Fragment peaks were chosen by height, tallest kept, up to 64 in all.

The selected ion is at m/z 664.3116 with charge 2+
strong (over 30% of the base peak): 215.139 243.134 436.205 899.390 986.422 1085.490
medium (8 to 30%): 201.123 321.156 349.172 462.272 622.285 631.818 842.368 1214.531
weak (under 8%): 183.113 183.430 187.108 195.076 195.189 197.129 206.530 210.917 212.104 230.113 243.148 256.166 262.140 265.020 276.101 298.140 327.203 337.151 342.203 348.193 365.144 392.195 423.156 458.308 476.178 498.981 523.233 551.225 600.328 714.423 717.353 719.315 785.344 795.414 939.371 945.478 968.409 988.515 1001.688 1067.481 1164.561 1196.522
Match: LEVSGGYWSSDK (almost certain, 99%)
Intensity explained: 76% | Cleavages seen: 10 of 11
Peak identities:
| m/z | ion |
|---|---|
| 262.14 | y2 |
| 349.17 | y3 |
| 436.21 | y4 |
| 622.29 | y5 |
| 785.34 | y6 |
| 842.37 | y7 |
| 899.39 | y8 |
| 986.42 | y9 |
| 1085.49 | y10 |
| 1214.53 | y11 |
| 243.13 | b2 |
| 342.20 | b3 |
| 968.41 | y9-H2O |
| 1067.48 | y10-H2O |
| 1196.52 | y11-H2O |
| 215.14 | a2 |
| 187.11 | int VS |
| 365.14 | int SGGY |
| 476.18 | int WSSD |

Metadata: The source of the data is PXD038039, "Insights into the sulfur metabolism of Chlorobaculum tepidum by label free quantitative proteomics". Taxonomy: Chlorobaculum tepidum TLS. The sample: material: whole cell lysate; time: 40 hours post incubation. The digesting enzyme was trypsin. The peptide ions were fragmented by HCD.